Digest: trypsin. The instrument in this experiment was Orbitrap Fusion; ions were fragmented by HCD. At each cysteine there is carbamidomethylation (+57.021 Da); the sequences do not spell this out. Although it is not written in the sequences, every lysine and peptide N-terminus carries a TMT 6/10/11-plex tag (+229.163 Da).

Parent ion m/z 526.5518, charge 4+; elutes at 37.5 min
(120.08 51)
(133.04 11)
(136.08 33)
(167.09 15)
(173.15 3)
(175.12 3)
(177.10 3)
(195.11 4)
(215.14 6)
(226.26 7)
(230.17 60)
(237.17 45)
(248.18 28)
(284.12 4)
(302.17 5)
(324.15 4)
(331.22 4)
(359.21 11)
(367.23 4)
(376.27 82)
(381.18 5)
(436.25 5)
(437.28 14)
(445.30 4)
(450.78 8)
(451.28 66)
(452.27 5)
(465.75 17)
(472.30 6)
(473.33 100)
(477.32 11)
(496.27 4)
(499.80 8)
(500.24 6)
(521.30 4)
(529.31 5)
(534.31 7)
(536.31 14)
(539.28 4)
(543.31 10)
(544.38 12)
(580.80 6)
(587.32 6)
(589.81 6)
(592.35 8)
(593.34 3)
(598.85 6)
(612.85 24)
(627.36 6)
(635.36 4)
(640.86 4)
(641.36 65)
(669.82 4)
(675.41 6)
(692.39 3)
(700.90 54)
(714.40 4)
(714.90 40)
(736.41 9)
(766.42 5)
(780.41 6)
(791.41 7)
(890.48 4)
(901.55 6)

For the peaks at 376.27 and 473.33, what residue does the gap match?
Taking the difference yields 97.06, in agreement with proline (P), residue mass 97.05.

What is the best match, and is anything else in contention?
EGQKPPEGFMAPK
Reliability: firm, 99%
Lower-ranked matches: none in contention

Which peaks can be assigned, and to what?
473.33	y2
376.27	y1
451.28	b4(2+)
641.36	b8(2+)
230.17	tag ion
120.08	imm. F
237.17	y2(2+)
714.90	b9(2+)
612.85	b7(2+)
359.21	b1
499.80	b5(2+)
901.55	b4
675.41	y4
780.41	b10(2+)
381.18	PPEG internal
324.15	PPE internal
195.11	PP internal
284.12	PEG internal
331.22	a1

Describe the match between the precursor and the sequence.
Referenced to the computed m/z of 526.5523, the error is -1.0 ppm.